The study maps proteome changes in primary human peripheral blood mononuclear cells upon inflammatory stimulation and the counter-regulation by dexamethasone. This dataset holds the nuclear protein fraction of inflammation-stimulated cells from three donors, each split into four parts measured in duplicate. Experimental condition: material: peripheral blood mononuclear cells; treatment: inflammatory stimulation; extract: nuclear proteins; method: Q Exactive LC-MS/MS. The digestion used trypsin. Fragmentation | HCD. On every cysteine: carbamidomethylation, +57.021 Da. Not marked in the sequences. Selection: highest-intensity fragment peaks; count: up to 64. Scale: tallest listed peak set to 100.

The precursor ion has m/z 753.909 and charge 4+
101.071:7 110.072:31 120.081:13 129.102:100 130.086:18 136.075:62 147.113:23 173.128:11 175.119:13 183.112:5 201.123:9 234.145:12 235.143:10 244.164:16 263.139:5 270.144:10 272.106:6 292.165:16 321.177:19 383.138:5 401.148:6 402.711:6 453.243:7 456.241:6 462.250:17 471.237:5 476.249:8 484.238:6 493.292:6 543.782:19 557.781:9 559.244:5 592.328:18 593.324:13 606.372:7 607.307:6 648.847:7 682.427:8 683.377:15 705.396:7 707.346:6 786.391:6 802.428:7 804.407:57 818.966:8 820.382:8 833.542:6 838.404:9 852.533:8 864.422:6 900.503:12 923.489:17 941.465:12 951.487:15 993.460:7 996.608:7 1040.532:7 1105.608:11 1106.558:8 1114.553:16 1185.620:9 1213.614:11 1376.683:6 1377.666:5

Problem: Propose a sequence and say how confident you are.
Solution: SRKESYSIYVYKVLKQVHPDTGISSK, 0.99

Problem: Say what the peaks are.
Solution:
129.102,y1-H2O
136.075,imm. Y
804.407,y8
110.072,imm. H
147.113,y1
321.177,y3
130.086,y1-NH3
592.328,y6
923.489,a8
1114.553,b9
292.165,YK internal
951.487,b8
234.145,y2
941.465,y9
900.503,y16^2
1213.614,b10
173.128,SI-CO internal
235.143,YV-CO internal
201.123,SI internal
1185.620,a10
838.404,b7
557.781,b9^2
476.249,b8^2
818.966,y15^2
648.847,y12^2
705.396,y13^2
802.428,b13^2
1040.532,y10
101.071,imm. Q
1376.683,b11
607.307,b10^2
402.711,y8^2
484.238,PDTGI internal
786.391,y8-H2O
263.139,YV internal
471.237,y9^2
183.112,SI-H2O internal